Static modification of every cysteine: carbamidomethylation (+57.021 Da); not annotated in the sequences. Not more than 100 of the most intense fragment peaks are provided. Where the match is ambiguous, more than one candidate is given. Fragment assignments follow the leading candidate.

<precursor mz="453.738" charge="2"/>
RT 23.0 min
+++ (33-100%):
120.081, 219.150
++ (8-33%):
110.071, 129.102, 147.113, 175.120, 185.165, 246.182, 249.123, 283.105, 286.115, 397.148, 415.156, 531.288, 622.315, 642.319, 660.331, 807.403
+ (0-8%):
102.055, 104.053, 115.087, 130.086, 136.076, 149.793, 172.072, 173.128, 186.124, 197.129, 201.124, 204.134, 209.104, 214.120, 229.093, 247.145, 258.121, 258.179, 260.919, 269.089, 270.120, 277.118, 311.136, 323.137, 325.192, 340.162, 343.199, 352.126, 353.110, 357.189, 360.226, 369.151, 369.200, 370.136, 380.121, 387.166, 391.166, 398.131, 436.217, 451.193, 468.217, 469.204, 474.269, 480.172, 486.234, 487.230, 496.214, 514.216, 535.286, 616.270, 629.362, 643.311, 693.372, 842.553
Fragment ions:
m/z 147.11: y1 +K
m/z 246.18: y2 +V
m/z 360.23: y3 +N
m/z 474.27: y4 +N
m/z 531.29: y5 +G
m/z 660.33: y6 +E
m/z 807.40: y7 +F
m/z 247.15: b2 +VF
m/z 129.10: y1-H2O
m/z 130.09: y1-NH3
m/z 343.20: y3-NH3
m/z 642.32: y6-H2O
m/z 643.31: y6-NH3
m/z 219.15: a2
m/z 172.07: internal-GN
m/z 186.12: internal-NV-CO
m/z 214.12: internal-NV
m/z 229.09: internal-NN
m/z 249.12: internal-FE-CO
m/z 277.12: internal-FE
m/z 286.12: internal-GNN
m/z 415.16: internal-EGNN
m/z 102.06: immonium E
m/z 120.08: immonium F
Possible sequences:
- VFEGNNVK - firm, 99%
Bond coverage: 7 of 7
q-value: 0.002
Taxon: Arabidopsis thaliana
Measured neutral mass: 905.461 Da
Residues the ladder does not order: none

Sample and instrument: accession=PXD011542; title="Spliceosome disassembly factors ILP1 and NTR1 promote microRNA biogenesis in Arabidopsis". The sample derives from Arabidopsis thaliana. Experimental condition: material: flowers; genotype: 35S-GFP transgenic; treatment: pull-down with GFP bait (control); extract: GFP-Trap immunoprecipitate. Enzyme: trypsin. Tandem mass spectra were obtained on LTQ Orbitrap Elite by means of HCD fragmentation.